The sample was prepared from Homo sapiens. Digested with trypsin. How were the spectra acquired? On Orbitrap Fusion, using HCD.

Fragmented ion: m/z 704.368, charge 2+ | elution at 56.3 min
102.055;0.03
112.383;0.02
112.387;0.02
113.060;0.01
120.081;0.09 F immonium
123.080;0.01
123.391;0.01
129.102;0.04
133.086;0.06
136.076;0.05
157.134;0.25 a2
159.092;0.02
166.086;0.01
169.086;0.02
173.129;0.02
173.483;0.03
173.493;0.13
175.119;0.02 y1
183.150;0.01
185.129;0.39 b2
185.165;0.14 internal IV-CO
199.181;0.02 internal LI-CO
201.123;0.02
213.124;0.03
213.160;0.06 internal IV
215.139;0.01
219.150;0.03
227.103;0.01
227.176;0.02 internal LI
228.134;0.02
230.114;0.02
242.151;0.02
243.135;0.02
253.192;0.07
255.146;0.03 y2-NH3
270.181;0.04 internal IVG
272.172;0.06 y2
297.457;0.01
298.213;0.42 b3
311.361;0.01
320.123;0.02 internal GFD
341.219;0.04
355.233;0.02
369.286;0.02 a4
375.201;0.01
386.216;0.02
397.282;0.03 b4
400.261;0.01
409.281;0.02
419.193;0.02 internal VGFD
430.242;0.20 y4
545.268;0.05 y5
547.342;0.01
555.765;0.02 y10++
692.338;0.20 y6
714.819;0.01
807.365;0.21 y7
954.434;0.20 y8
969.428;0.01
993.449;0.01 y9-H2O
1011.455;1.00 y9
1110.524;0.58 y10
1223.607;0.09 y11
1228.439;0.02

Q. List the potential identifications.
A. ALIVGFDFDGTPR
Estimated confidence: secure, 99%

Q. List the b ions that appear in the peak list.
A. b2, b3 and b4.

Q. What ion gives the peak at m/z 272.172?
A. The peak at m/z 272.172 is assigned to y2, which represents the last 2 residues (PR), charge 1+.